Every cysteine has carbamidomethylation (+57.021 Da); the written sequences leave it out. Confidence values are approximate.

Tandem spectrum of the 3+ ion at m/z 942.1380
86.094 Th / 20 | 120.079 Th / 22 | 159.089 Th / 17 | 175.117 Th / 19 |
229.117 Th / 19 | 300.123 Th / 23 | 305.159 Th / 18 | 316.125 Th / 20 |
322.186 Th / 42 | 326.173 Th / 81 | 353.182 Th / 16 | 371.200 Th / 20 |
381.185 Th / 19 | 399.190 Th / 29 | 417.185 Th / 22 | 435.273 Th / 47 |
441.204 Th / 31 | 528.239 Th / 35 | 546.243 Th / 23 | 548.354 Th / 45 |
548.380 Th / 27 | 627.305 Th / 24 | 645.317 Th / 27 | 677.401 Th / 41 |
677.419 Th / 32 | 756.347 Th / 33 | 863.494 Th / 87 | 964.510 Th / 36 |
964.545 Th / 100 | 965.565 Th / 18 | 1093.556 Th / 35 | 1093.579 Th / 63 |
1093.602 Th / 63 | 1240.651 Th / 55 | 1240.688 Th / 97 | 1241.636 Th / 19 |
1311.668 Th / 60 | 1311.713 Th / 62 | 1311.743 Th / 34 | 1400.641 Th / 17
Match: ETSVEVEWDPLDIAFETWEIIFR [99%]
Mods: none; Chemical formula: C132H190N28O41; Calculated monoisotopic mass: 2823.3643 Da; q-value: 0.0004; Protein: Tenascin (TNC, P24821); Protein positions: 725-747
Assigned peaks:
  86.094 L/I immonium
  120.079 F immonium
  175.117 y1
  229.117 int. VE
  300.123 b3-H2O
  305.159 y2-NH3
  322.186 y2
  326.173 int. DPL
  399.190 b4-H2O
  435.273 y3
  528.239 b5-H2O
  546.243 b5
  548.354 y4
  627.305 b6-H2O
  645.317 b6
  677.401 y5
  756.347 b7-H2O
  863.494 y6
  964.510 y7
  1093.579 y8
  1240.651 y9
  1311.668 y10
  1400.641 b12

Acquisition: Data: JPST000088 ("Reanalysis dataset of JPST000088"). The sample material stems from Homo sapiens. Digestion was done with trypsin. Acquisition was done on TripleTOF 5600.